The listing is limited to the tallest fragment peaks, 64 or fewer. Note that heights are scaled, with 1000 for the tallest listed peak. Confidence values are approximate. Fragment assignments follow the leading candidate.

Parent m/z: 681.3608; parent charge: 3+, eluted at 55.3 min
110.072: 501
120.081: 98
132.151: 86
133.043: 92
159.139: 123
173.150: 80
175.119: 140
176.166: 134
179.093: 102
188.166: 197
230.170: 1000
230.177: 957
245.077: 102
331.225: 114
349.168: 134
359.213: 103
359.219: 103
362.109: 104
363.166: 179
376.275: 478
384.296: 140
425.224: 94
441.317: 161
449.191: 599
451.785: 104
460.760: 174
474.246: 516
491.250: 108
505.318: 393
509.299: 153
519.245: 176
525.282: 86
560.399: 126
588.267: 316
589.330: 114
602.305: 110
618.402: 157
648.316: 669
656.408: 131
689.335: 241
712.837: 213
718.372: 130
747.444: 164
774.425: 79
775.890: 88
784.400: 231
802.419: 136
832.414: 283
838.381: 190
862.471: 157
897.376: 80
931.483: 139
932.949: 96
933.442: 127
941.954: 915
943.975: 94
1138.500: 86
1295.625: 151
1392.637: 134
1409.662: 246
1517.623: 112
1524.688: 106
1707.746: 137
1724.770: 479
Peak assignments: whole tag 230.170, y1 376.275, b5++ 425.224, y2 505.318, b7++ 525.282, b3-NH3 589.330, y3 618.402, b9++ 648.316, b10++ 712.837, b4-NH3 718.372, y4 747.444, b5-NH3 832.414, y5 862.471, b6-NH3 931.483, b9 1295.625
Top hit: [TMT6plex]-YGRENVTMDEIEK[TMT6plex] 0.99
Modified residues: a TMT 6/10/11-plex tag on the N-terminus and a TMT 6/10/11-plex tag on K13
Molecular formula: C82[13C]8H146N20[15N]2O29S
Mass error: +2.4 ppm
Intensity explained: 30%
Bonds covered: 7 of 12
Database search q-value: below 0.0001
From protein: ATP-dependent translocase ABCB1 (ABCB1, P08183)
Position in protein: 490-502
Observed mass: 2041.061 Da
Residues the ladder does not order: Y1-N5, V6-T7

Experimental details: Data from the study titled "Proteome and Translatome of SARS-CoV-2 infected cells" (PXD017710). Sample species: Homo sapiens. Conditions of this sample: run type: fraction series; material: cells; fraction: 2. For digestion, trypsin was used. Instrument: Q Exactive HF (fragmentation by HCD).